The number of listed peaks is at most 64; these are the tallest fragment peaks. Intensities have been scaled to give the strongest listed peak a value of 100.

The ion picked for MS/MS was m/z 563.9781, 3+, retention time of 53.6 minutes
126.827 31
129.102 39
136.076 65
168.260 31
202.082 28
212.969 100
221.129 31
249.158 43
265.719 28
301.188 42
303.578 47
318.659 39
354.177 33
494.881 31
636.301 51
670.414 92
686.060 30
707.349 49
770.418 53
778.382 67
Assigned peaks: y6 = 670.414, b8 = 778.382, b7 = 707.349, b6++ = 318.659, y1-H2O = 129.102, b7++ = 354.177
Likeliest peptide: HLDQAAAALEPDIVVK (probable)
Modified residues: none
Theoretical neutral mass: 1688.9097 Da
Intensity explained: 34%
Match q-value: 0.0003
Measured neutral mass: 1688.912 Da

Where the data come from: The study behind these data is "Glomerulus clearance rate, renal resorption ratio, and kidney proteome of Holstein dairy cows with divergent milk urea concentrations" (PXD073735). The sample was prepared from Bos taurus. Recorded for this sample: strain: German Holstein; material: kidney cortex and medulla; medium: total mixed ration, 15% crude protein. The proteins underwent trypsin digestion. Source instrument: Q Exactive HF.